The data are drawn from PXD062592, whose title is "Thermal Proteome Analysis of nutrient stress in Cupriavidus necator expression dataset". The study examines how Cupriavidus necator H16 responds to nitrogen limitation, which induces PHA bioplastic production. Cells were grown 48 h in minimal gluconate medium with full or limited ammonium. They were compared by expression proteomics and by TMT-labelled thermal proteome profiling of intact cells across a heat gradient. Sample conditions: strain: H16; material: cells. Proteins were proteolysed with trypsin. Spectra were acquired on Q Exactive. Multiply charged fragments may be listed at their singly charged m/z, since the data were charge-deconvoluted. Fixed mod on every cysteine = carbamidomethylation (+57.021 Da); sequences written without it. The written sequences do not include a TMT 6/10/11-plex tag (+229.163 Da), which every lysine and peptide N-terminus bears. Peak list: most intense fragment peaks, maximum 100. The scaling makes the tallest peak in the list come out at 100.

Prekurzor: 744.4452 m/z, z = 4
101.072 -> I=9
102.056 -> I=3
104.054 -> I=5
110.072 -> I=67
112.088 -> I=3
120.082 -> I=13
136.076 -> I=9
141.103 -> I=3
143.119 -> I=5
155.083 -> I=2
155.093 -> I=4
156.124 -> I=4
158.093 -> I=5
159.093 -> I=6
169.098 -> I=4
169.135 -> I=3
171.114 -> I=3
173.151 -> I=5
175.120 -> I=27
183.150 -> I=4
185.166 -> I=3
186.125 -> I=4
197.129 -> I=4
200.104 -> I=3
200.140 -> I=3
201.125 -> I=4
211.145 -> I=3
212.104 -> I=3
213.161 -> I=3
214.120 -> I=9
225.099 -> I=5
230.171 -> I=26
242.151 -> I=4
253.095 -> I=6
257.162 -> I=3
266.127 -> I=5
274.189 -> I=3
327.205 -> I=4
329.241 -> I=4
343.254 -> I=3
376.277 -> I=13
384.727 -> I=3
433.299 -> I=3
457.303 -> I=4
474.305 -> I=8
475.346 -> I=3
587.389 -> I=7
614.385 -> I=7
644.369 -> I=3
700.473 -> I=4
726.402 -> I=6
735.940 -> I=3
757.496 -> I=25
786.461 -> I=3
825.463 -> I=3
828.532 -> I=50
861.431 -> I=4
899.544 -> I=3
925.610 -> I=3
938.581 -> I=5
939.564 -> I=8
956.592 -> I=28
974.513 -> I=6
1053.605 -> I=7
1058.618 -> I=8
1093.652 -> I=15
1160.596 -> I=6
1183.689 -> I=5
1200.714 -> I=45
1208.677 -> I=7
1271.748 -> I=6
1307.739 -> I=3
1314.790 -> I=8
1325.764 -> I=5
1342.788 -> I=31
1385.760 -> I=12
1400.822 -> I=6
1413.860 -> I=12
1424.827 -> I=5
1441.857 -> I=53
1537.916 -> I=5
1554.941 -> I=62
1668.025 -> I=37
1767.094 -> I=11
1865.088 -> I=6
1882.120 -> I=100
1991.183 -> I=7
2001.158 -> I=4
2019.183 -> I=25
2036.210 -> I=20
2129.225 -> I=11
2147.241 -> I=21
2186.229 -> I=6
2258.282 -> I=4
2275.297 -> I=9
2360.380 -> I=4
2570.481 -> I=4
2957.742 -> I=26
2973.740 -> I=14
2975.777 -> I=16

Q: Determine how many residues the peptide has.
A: It contains 23 residues.

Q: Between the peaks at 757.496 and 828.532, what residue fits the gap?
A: The step is 71.036; alanine (A) has residue mass 71.037 and matches it.

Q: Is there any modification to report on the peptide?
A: No, none to report.

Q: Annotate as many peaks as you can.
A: 175.120 is y(1), 274.189 is y(2), 474.305 is y(4), 587.389 is y(5), 700.473 is y(6), 757.496 is y(7), 828.532 is y(8), 956.592 is y(9), 1093.652 is y(10), 1208.677 is y(11), 1307.739 is y(12), 614.385 is b(3), 1200.714 is b(6), 1271.748 is b(7), 1342.788 is b(8), 1441.857 is b(9), 1554.941 is b(10), 1668.025 is b(11), 1767.094 is b(12), 1882.120 is b(13), 2019.183 is b(14), 2147.241 is b(15), 2275.297 is b(17), 1400.822 is b(22)²⁺, 158.093 is y(1)-NH3, 257.162 is y(2)-NH3, 938.581 is y(9)-H2O, 939.564 is y(9)-NH3, 1183.689 is b(6)-NH3, 1325.764 is b(8)-NH3, 1424.827 is b(9)-NH3, 1537.916 is b(10)-NH3, 1865.088 is b(13)-NH3, 2001.158 is b(14)-H2O, 2129.225 is b(15)-H2O, 2258.282 is b(17)-NH3, 2570.481 is b(20)-H2O, 1314.790 is a(8), 1413.860 is a(9), 1991.183 is a(14), 143.119 is internal AV-CO, 171.114 is internal AV, 185.166 is internal VL-CO, 200.104 is internal QA, 201.125 is internal LS, 213.161 is internal VL, 225.099 is internal DH-CO, 242.151 is internal AAV, 253.095 is internal DH, 266.127 is internal HQ, 101.072 is imm. Q, 110.072 is imm. H, 112.088 is imm. R-NH3, 230.171 is whole tag

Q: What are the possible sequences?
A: RLDKNDAAVLLVDHQAGLLSLVR [firm, 99%]

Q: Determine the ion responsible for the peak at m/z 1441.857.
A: m/z 1441.857 represents b(9), namely the first 9 residues (RLDKNDAAV), charge 1+.

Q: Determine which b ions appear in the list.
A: b3, b6, b7, b8, b9, b10, b11, b12, b13, b14, b15, b17 and b22.

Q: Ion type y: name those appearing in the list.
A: y1, y2, y4, y5, y6, y7, y8, y9, y10, y11 and y12.